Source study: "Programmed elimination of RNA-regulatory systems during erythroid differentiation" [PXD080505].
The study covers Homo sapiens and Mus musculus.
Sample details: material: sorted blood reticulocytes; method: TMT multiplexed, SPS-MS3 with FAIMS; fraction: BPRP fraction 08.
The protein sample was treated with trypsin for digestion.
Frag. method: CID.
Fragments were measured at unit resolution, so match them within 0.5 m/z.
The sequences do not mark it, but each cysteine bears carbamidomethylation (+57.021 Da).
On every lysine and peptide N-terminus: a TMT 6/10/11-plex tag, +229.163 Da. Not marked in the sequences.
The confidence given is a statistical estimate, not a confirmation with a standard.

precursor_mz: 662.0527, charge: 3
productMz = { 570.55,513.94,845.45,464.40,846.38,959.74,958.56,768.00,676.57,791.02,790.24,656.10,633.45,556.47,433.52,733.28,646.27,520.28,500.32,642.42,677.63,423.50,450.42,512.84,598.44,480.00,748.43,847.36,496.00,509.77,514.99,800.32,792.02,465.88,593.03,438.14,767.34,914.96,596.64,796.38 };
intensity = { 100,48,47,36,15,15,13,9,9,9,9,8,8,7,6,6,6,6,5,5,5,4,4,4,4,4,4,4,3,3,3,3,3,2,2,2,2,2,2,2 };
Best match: FIYHHVLPDLSGK [0.99]
Chemical formula: C89[13C]8H148N20[15N]2O22
Mass error: +0.8 ppm
Backbone bonds with an ion: 6 of 12
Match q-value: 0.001
From protein: RIKEN cDNA 2700097O09 gene (2700097O09Rik, Q6PGK3)
Measured neutral mass: 1983.136 Da
Order not shown by the fragments: F1-H5, S11-K13
Assignments:
y3 520.28
y4 633.45
y5 748.43
y6 845.45
y7 958.56
y7^2+ 480.00
b5^2+ 464.40
b6^2+ 513.94
b7^2+ 570.55
b9^2+ 676.57
p-H2O^3+ 656.10
y6 isotope 846.38